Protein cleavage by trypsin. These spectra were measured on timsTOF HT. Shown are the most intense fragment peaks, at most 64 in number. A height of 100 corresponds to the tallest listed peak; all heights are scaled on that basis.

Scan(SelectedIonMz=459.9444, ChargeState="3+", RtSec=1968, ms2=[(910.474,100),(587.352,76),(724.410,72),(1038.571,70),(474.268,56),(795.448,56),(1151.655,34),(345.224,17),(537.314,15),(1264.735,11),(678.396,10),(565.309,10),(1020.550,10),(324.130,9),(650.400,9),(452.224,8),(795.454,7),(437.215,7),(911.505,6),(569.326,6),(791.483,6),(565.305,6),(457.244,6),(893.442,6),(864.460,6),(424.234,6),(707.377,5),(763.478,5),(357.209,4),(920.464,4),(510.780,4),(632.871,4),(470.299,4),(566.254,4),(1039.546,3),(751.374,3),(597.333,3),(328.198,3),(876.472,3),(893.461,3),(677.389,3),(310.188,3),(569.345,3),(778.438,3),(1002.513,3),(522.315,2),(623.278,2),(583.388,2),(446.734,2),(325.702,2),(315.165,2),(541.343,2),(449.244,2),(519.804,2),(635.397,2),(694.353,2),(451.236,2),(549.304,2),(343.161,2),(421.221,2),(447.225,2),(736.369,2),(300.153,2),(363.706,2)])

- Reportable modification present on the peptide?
  No, none to report.

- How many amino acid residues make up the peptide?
  12 residues.

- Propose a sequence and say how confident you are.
  LLLKDAHIEGIR, probability 99%

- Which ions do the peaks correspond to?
  IEG internal at 300.153 | KDA internal at 315.165 | DAH internal at 324.130 | y3-NH3 at 328.198 | y3 at 345.224 | DAHI internal at 437.215 | y8-H2O^2 at 446.734 | y8-NH3^2 at 447.225 | KDAH internal at 452.224 | y4-NH3 at 457.244 | LLKD internal at 470.299 | y4 at 474.268 | y9-H2O^2 at 510.780 | y5-H2O at 569.345 | b5 at 583.388 | y5 at 587.352 | y11^2 at 632.871 | y6 at 724.410 | b7 at 791.483 | y7 at 795.448 | y8-NH3 at 893.442 | y8 at 910.474 | y9 at 1038.571 | y10 at 1151.655 | y11 at 1264.735

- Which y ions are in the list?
  y3, y4, y5, y6, y7, y8, y9, y10 and y11.

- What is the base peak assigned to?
  The m/z 910.474 peak is y8, meaning the last 8 residues (DAHIEGIR), charge 1+.

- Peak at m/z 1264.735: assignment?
  The peak at m/z 1264.735 belongs to y11, i.e. the last 11 residues (LLKDAHIEGIR), charge 1+.